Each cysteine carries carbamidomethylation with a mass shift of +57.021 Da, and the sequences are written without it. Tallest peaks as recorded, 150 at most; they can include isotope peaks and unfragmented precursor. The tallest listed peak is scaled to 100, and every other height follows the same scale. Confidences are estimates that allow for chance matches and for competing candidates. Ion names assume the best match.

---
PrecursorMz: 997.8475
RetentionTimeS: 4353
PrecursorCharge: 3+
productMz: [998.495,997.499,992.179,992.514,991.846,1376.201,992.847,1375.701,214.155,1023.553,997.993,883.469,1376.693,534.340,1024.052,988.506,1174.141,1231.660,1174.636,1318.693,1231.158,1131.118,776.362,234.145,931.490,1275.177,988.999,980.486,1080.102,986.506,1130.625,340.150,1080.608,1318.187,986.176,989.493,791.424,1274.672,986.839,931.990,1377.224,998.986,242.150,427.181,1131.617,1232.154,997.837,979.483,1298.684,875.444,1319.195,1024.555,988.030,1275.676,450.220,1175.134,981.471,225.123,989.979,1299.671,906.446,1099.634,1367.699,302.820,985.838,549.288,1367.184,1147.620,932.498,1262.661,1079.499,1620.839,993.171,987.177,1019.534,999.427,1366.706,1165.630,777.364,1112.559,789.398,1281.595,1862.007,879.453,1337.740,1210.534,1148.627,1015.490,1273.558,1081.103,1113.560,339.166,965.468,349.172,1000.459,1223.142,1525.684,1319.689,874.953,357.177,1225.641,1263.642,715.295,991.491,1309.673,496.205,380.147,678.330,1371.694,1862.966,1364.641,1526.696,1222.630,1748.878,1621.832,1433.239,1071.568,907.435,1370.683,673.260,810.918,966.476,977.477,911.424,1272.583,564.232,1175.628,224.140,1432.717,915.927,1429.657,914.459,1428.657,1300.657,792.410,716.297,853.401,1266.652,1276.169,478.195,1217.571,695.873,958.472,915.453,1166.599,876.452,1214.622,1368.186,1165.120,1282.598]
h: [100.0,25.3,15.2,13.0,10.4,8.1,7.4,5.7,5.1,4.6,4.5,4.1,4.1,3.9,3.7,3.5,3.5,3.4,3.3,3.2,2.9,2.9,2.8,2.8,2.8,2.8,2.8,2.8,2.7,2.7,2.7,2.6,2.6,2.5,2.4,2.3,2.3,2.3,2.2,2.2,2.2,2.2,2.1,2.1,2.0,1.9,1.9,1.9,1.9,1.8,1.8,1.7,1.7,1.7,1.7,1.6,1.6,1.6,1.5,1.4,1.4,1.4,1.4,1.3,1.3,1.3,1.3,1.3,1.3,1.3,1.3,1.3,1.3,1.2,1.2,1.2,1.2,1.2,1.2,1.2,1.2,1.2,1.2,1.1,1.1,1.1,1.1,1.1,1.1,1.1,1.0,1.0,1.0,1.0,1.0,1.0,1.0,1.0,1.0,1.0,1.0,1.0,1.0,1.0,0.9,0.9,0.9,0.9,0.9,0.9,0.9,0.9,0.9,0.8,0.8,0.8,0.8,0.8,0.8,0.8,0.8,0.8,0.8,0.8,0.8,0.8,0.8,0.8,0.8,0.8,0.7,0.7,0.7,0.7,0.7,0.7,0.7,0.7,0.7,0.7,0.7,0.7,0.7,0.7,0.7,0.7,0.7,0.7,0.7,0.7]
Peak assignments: y2 +SK (234.145) | y3 +D (349.172) | y4 +T (450.220) | y5 +V (549.288) | y6 +E (678.330) | y7 +L (791.424) | y8 +D (906.446) | y9 +L (1019.534) | y10 +K (1147.620) | y11 +D (1262.661) | y12^2 +K (695.873) | y14 +TE (1620.839) | y14^2 (810.918) | y15 +Q (1748.878) | y15^2 (874.953) | y16 +L (1862.007) | y16^2 (931.490) | y17^2 +I (988.030) | y18^2 +A (1023.553) | y19^2 +I (1080.102) | y20^2 +T (1130.625) | y21^2 +S (1174.141) | y22^2 +N (1231.158) | y23^2 +S (1274.672) | y24^2 +S (1318.187) | y25^2 +D (1375.701) | b2 +QL (242.150) | b3 +D (357.177) | y19-NH3^2 (1071.568) | y21-H2O^2 (1165.120) | y21-NH3^2 (1165.630) | y22-NH3^2 (1222.630) | y24-NH3^2 (1309.673) | y25-H2O^2 (1366.706) | y25-NH3^2 (1367.184) | b2-H2O (224.140) | b2-NH3 (225.123) | b3-H2O (339.166) | b3-NH3 (340.150) | b4-NH3 (427.181) | b7-NH3 (715.295) | b10-NH3 (1000.459) | b11-H2O (1112.559) | b12-H2O (1225.641) | b17-NH3^2 (914.459) | b25-H2O^2 (1370.683) | a2 (214.155) | p-H2O^3 (991.846) | b7-NH3 13C (716.297) | y16^2 13C (931.990) | y16^2 13C2 (932.498) | p-H2O^3 13C (992.179) | p-H2O^3 13C2 (992.514) | p-H2O^3 13C3 (992.847) | y18^2 13C (1024.052) | y18^2 13C2 (1024.555) | y19^2 13C (1080.608) | y19^2 13C2 (1081.103) | b11-H2O 13C (1113.560) | y20^2 13C (1131.118) | y20^2 13C2 (1131.617) | y10 13C (1148.627) | y21^2 13C (1174.636) | y21^2 13C2 (1175.134) | y21^2 13C3 (1175.628) | y22-NH3^2 13C (1223.142) | y22^2 13C (1231.660) | y22^2 13C2 (1232.154) | y23^2 13C (1275.177) | y23^2 13C2 (1275.676) | y23^2 13C3 (1276.169) | y24^2 13C (1318.693) | y24^2 13C2 (1319.195) | y24^2 13C3 (1319.689) | y25^2 13C (1376.201) | y25^2 13C2 (1376.693) | y14 13C (1621.832)
Best match: QLDSSNSTIAILQTEKDKLDLEVTDSK
Confidence: confident
Other candidates: none close
Modified residues: none; Chemical formula: C126H215N33O50; Calculated monoisotopic mass: 2990.5296 Da; Mass error: -3.0 ppm; Bond coverage: 23 of 26; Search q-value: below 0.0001; From protein: General vesicular transport factor p115 (Uso1, Q9Z1Z0); Location: 877-903; Neutral mass: 2990.521 Da

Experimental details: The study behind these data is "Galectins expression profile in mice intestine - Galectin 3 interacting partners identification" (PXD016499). The sample material stems from Mus musculus. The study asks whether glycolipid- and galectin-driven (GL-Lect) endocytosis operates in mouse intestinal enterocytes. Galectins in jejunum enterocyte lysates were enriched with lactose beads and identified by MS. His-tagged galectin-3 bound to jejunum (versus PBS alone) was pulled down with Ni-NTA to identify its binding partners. Sample conditions: strain: C57BL/6; material: jejunum enterocytes. Digestion enzyme: trypsin. Fragmentation type: HCD.